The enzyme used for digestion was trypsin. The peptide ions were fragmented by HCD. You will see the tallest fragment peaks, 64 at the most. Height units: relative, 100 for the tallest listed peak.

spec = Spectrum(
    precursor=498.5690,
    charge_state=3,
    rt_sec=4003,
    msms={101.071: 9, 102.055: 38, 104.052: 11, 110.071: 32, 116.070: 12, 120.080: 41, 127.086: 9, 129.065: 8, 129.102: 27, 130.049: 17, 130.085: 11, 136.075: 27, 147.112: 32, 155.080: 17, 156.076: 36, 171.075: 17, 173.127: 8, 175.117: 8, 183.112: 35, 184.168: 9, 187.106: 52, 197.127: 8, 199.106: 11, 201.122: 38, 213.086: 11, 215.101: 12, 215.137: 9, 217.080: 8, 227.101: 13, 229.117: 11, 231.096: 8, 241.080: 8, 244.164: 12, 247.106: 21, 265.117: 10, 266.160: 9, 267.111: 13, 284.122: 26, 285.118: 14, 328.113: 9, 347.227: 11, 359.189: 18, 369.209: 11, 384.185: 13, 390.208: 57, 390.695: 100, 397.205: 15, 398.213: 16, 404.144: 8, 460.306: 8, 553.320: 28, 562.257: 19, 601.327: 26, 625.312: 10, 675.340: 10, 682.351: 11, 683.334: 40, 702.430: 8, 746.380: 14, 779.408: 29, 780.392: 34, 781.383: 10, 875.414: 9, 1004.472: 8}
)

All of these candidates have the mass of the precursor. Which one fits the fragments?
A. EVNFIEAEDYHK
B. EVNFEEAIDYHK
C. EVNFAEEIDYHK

(B)

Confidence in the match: firm
Assignments:
- y1, 147.112
- y4, 562.257
- y5, 675.340
- y6, 746.380
- y7, 875.414
- y8, 1004.472
- b2, 229.117
- y1-18, 129.102
- y1-17, 130.085
- y2-18, 266.160
- a1, 102.055
- a2, 201.122
- immonium H, 110.071
- immonium F, 120.080
- immonium Y, 136.075